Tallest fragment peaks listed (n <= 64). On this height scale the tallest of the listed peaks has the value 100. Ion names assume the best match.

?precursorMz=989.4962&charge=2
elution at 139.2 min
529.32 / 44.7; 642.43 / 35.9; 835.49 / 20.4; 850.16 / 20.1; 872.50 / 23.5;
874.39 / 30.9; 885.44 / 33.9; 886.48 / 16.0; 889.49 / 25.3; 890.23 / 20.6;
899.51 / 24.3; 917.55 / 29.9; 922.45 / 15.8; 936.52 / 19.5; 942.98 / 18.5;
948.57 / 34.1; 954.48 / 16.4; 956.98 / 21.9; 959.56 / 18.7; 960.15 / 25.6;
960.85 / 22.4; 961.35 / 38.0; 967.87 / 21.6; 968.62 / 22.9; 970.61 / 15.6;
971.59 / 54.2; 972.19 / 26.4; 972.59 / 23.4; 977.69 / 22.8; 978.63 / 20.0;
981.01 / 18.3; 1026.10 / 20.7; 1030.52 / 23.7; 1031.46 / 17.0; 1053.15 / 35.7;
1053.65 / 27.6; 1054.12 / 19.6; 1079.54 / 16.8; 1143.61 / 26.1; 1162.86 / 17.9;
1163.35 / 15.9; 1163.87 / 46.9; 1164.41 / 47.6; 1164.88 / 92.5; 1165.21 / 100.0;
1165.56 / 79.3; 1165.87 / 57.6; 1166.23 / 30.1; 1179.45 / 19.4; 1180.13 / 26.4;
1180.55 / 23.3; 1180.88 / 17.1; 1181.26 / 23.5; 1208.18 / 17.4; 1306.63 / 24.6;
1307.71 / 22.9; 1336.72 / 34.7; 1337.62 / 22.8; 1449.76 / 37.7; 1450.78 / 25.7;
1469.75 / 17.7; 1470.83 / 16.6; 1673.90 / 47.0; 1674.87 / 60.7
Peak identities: [(529.32, "y4"), (642.43, "y5 +L"), (899.51, "y7 +QE"), (1030.52, "y8 +M"), (1143.61, "y9 +L"), (1306.63, "y10 +Y"), (1469.75, "y11 +Y"), (835.49, "b4"), (948.57, "b5 +L"), (1079.54, "b6 +M"), (1336.72, "b8 +QE"), (1449.76, "b9 +L"), (1674.87, "b11 +PQ"), (1031.46, "y8 13C"), (1307.71, "y10 13C"), (1337.62, "b8 13C"), (1450.78, "b9 13C"), (1470.83, "y11 13C")]
Best match: (itraq8)-GFYYLMQELPQER - very strong
Mods: an iTRAQ 8-plex tag on the N-terminus; Molecular formula: C84[13C]7H136N21[15N]O25S; Calculated mass: 1976.9973 Da; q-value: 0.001; Taxon: Rattus norvegicus; Neutral mass: 1976.978 Da; Stretches of unproven order: G1-F2, Q7-E8, P10-Q11, E12-R13

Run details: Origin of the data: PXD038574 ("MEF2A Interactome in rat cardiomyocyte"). Sample from Rattus norvegicus. Recorded for this sample: strain: Sprague Dawley; material: primary neonatal cardiomyocytes; treatment: anti-Flag immunoprecipitation; medium: DMEM/F12 with 10% fetal bovine serum; mixed conditions: 3 Flag-MEF2A transfected and 3 non-transfected control IPs. The proteins had been digested by trypsin. Run on Orbitrap Fusion, fragmented with CID. Fragment tolerance: 0.5 m/z.